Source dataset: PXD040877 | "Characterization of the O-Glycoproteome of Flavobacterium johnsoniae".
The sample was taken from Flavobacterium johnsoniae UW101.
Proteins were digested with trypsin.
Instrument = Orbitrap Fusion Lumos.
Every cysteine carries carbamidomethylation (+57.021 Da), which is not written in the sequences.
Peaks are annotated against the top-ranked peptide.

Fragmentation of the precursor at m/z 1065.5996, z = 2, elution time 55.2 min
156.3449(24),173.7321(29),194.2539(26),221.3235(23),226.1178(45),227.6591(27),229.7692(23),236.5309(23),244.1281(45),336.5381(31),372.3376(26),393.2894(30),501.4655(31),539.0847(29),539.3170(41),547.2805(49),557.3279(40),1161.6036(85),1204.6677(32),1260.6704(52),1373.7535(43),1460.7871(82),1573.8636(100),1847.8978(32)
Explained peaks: 547.2805 (y5) | 1161.6036 (y11) | 1260.6704 (y12 +V) | 1373.7535 (y13 +L) | 1460.7871 (y14 +S) | 1573.8636 (y15 +L) | 557.3279 (b5) | 539.3170 (b5-H2O) | 244.1281 (internal-DK)
Candidate sequences:
  SIDKILSLVTTAVIEGLSDR (confidence 0.90)
Modifications: none; Formula: C93H164N24O32; Monoisotopic mass: 2129.1943 Da; Bond coverage: 6 of 19; Taxon: Flavobacterium johnsoniae; Measured neutral mass: 2129.185 Da; Order not fixed by the main ion series: S1-I5, T10-E15, G16-R20